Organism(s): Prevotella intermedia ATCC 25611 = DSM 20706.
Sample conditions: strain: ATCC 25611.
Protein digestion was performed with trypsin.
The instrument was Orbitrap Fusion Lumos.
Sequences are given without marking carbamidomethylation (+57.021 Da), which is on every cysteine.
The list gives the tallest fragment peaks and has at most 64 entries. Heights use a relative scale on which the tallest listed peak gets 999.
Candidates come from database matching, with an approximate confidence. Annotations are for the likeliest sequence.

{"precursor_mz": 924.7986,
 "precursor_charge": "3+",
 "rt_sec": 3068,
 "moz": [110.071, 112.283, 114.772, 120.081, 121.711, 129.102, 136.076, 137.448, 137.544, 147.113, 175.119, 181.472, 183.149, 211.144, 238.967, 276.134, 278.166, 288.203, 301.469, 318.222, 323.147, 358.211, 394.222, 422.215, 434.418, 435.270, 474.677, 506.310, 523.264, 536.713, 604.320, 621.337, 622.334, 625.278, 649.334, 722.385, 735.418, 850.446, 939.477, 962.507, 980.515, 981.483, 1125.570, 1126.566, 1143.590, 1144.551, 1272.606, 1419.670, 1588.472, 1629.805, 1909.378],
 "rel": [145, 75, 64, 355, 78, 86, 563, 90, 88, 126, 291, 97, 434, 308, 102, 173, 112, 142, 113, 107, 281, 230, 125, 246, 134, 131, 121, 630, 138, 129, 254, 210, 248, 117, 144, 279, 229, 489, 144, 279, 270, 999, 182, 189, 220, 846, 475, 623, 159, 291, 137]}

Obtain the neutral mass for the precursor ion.
2771.374 Da, the result of (m/z minus 1.00728) times 3.

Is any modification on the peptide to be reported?
Modifications to report: none.

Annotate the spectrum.
y_1 at 175.12 | y_2 at 288.20 | y_3 at 435.27 | y_4 at 506.31 | y_5 at 621.34 | y_6 at 722.39 | y_7 at 850.45 | y_8 at 981.48 | y_9 at 1144.55 | y_10 at 1272.61 | y_11 at 1419.67 | y_13 at 1629.81 | y_19^2 at 1125.57 | b_3 at 323.15 | b_4 at 422.22 | b_5 at 523.26 | b_6 at 622.33 | b_7 at 735.42 | b_10 at 980.52 | b_11 at 1143.59 | b_6-H2O at 604.32 | b_10-H2O at 962.51 | b_11-NH3 at 1126.57 | a_4 at 394.22 | internal-PL-CO at 183.15 | internal-PL at 211.14 | internal-FQ at 276.13 | internal-PLF at 358.21 | internal-PLFQY at 649.33 | imm H at 110.07 | imm F at 120.08 | imm Y at 136.08

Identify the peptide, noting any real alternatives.
GQHVTVISGTYPLFQYMQTDAFIR
ID confidence: firm
Competing matches: none